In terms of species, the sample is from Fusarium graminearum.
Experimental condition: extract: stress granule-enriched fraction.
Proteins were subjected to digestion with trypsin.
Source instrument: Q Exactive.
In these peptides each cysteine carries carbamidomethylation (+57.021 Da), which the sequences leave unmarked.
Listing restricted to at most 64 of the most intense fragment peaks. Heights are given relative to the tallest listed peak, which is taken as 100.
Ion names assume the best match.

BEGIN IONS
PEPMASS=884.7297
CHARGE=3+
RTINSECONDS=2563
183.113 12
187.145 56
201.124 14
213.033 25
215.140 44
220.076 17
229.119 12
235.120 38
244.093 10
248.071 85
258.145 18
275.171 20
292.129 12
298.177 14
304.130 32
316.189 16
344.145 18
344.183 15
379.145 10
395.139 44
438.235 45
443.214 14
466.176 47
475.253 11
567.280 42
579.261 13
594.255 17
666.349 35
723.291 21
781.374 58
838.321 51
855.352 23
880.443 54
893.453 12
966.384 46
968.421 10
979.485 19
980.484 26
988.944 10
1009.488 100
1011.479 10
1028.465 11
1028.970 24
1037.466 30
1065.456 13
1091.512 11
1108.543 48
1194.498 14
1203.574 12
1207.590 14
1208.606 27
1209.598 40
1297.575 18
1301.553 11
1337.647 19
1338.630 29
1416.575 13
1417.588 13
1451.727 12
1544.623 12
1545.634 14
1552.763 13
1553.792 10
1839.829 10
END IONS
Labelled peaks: y2+ = 275.17 | y3+ = 438.24 | y4+ = 567.28 | y5+ = 666.35 | y6+ = 781.37 | y7+ = 880.44 | y8+ = 1009.49 | y9+ = 1108.54 | y15+ = 1839.83 | y16++ = 988.94 | y17++ = 1037.47 | b2+ = 248.07 | b3+ = 395.14 | b4+ = 466.18 | b5+ = 579.26 | b11+ = 1301.55 | b12+ = 1416.58 | b13+ = 1544.62 | y2-NH3+ = 258.15 | y17-H2O++ = 1028.47 | a2+ = 220.08 | int VE-CO = 201.12 | int VE = 229.12 | int PH = 235.12 | int DQ = 244.09 | int YQ = 292.13 | int EVD = 344.15 | int CFA = 379.15 | int VEVD = 443.21 | int PHTEE = 594.26 | int PHTEEE = 723.29 | y17-H2O++ iso1 = 1028.97 | b12+ iso1 = 1417.59 | b13+ iso1 = 1545.63
Sequence: SCFAIPHTEEEDQVEVDVEYQK [99%]
Mods: only the fixed ones
Formula: C114H170N28O43S
Calculated mass: 2651.1697 Da
Precursor mass error: -0.9 ppm
Matched intensity: 59%
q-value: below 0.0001
Protein: Eukaryotic translation initiation factor 3 subunit F (FUG_LOCUS35227, A0A2H3FKM3)
Protein's organism: Gibberella zeae
Neutral mass: 2651.167 Da
Order taken from the database: S1-C2, T8-E11, Q21-K22